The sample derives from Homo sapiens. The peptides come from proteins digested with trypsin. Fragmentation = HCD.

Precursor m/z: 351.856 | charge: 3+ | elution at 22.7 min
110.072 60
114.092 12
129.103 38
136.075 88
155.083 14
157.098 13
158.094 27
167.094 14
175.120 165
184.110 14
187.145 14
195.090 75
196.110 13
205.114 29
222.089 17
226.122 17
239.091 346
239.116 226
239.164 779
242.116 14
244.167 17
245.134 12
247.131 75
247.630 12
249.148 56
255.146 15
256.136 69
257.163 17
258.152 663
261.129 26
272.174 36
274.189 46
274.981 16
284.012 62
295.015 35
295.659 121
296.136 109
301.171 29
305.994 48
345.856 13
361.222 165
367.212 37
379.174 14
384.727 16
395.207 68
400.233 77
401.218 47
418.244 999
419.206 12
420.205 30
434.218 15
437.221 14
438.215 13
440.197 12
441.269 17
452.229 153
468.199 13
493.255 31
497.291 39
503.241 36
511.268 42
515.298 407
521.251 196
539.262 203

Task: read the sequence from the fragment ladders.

In neutral form, the 3+ precursor at m/z 351.856 has a mass of 1052.546 Da.

The y ladder begins at 19.018 (water plus a proton) and is read from the C-terminus:
y1 175.120: +156.102 = R
y2 274.189: +99.069 = V
y3 361.222: +87.033 = S
y4 418.244: +57.022 = G
y5 515.298: +97.054 = P
The gap from the last y ion to the whole peptide (MH+) is 538.26, which corresponds to residues not identified by this step

b ladder as read from the N-terminus, with a proton (1.007) as the base:
b2 239.116: +238.109 = a gap that could be H + T
b3 296.136: +57.020 = G
b4 395.207: +99.071 = V
b5 452.229: +57.022 = G
b6 539.262: +87.033 = S

So far the sequence reads [238.109]GVGSPGSVR, with masses in place of the unread parts.

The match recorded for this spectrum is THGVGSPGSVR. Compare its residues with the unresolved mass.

238.109: TH, 238.107 by calculation
Peptide mass: 1052.536 Da (calculated).

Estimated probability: 99%
What each peak is:
ion	m/z
immonium H	110.072
int GV-CO	129.103
int PG	155.083
int GV	157.098
y1-NH3	158.094
int HG-CO	167.094
y1	175.120
int HG	195.090
b2	239.116
int GSP	242.116
y5-H2O++	249.148
y2-NH3	257.163
y5++	258.152
b6-H2O++	261.129
y2	274.189
b3	296.136
prec-H2O+++	345.856
y3	361.222
a4	367.212
b4	395.207
y4-H2O	400.233
y4-NH3	401.218
y4	418.244
b5-H2O	434.218
b5	452.229
y5-H2O	497.291
a6	511.268
y5	515.298
b6-H2O	521.251
b6	539.262